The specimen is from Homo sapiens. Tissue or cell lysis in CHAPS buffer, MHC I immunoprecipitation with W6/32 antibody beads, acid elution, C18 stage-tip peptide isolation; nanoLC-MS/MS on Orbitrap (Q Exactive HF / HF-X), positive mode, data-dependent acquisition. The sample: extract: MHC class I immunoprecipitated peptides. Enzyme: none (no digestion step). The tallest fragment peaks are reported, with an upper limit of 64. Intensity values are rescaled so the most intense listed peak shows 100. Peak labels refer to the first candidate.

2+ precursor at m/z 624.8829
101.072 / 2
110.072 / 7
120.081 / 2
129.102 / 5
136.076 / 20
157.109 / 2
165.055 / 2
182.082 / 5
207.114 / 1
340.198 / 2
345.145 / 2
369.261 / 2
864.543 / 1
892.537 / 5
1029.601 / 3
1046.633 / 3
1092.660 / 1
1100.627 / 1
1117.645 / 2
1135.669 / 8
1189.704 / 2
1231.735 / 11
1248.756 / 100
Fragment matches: 340.20 -> y3 | 1092.66 -> y10 | 1046.63 -> b9 | 1117.65 -> b10 | 892.54 -> b8-17 | 1029.60 -> b9-17 | 1100.63 -> b10-17 | 1248.76 -> precursor | 110.07 -> imm(H)
Likeliest peptide: RLAVREAIHAL
ID confidence: 0.90
Formula: C55H97N19O14; Calculated monoisotopic mass: 1247.7462 Da; Mass error: +4.0 ppm; Share of listed intensity explained: 66%; Protein match: Telomere length regulation protein TEL2 homolog (TELO2, Q9Y4R8); Taxon: Homo sapiens; Order taken from the database: L2-I8